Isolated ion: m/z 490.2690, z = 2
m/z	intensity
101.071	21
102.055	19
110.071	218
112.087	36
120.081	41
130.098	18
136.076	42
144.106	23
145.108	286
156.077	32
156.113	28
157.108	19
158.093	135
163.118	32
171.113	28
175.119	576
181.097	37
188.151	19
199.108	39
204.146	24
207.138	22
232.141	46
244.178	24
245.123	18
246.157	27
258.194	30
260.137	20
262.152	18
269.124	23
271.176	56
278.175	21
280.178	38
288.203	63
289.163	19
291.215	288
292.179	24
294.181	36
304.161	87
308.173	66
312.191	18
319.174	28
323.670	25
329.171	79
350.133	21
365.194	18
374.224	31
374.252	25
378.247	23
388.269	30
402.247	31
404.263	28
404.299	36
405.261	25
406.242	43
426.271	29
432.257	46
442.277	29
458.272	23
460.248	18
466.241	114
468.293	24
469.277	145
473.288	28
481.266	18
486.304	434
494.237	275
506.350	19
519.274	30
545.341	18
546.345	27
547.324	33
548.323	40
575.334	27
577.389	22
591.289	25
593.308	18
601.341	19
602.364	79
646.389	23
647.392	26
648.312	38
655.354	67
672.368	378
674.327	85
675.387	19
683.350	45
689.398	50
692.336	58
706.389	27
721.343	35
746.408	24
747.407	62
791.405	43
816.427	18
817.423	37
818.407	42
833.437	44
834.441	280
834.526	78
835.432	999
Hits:
1. (+144.10)-YGEPTLR, secure
Modifications: an iTRAQ 4-plex tag on the N-terminus | Formula: C41[13C]3H70N11[15N]O13 | Calculated monoisotopic mass: 978.5256 Da | Precursor mass error: -2.2 ppm | Share of listed intensity explained: 42% | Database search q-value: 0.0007 | From protein: 26S proteasome non-ATPase regulatory subunit 2 (Psmd2, Q8VDM4) | Residues: 681-687 | Species: Mus musculus | Residues whose order the peaks leave open: none
Assignments:
- 102.055: immonium E
- 112.087: immonium R-NH3
- 136.076: immonium Y
- 145.108: tag ion
- 157.108: y1-H2O
- 158.093: y1-NH3
- 175.119: y1
- 271.176: y2-NH3
- 280.178: a1
- 288.203: y2
- 294.181: PTL-H2O internal
- 308.173: b1
- 312.191: PTL internal
- 365.194: b2
- 466.241: a3
- 468.293: y4-H2O
- 469.277: y4-NH3
- 481.266: precursor-H2O²⁺
- 486.304: y4
- 494.237: b3
- 591.289: b4
- 672.368: y6
- 674.327: b5-H2O
- 692.336: b5

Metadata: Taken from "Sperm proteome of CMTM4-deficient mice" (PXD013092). Species sampled: Mus musculus. The sample: material: sperm; itraq mix: Cmtm4 knockout and wild type. The digest was prepared with trypsin. The experiment used Q Exactive as its mass spectrometer.